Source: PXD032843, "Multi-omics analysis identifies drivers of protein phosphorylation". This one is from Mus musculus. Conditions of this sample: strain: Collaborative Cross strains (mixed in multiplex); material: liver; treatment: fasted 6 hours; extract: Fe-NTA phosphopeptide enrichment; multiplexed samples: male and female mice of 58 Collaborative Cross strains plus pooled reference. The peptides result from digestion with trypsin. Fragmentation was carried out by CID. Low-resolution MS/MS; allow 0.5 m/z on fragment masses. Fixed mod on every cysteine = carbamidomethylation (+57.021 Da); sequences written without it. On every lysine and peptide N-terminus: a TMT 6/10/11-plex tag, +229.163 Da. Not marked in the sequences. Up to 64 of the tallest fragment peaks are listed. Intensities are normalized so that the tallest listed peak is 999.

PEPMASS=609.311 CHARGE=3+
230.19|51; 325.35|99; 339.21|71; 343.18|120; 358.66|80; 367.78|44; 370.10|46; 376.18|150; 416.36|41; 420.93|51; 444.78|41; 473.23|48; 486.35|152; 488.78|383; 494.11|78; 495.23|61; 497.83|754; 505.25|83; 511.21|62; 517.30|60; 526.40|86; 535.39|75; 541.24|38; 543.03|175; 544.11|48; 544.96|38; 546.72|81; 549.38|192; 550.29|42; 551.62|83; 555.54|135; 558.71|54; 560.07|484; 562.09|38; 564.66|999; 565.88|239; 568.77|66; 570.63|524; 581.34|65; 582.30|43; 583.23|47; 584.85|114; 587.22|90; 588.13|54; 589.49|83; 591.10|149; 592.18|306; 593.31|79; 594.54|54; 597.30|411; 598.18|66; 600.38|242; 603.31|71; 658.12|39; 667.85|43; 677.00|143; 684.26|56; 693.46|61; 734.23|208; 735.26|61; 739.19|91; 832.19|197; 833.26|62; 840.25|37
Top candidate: LPAS[Phospho]PGPGTM[Oxidation]SEK (confidence 0.99)
Chemical formula: C70[13C]8H131N16[15N]2O27PS | Calculated monoisotopic mass: 1824.9098 Da | Share of listed intensity explained: 34% | Cleavages seen: 9 of 12 | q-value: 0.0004 | Protein match: Ptms protein (Ptms, Q66JR8) | Taxon: Mus musculus
Annotation: {"343.18": "b1", "367.78": "b6-H3PO4++", "370.10": "y4++", "376.18": "y1", "444.78": "b8-H3PO4++", "488.78": "y7-H2O++", "497.83": "y7++", "505.25": "y2", "511.21": "b3", "526.40": "y8++", "568.77": "b10-H3PO4++", "592.18": "y3", "593.31": "y3 isotope", "658.12": "y10++", "677.00": "b12-H3PO4++", "734.23": "b6-H3PO4 or y12-NH3++", "739.19": "y4", "832.19": "b6", "833.26": "b6 isotope", "840.25": "y5"}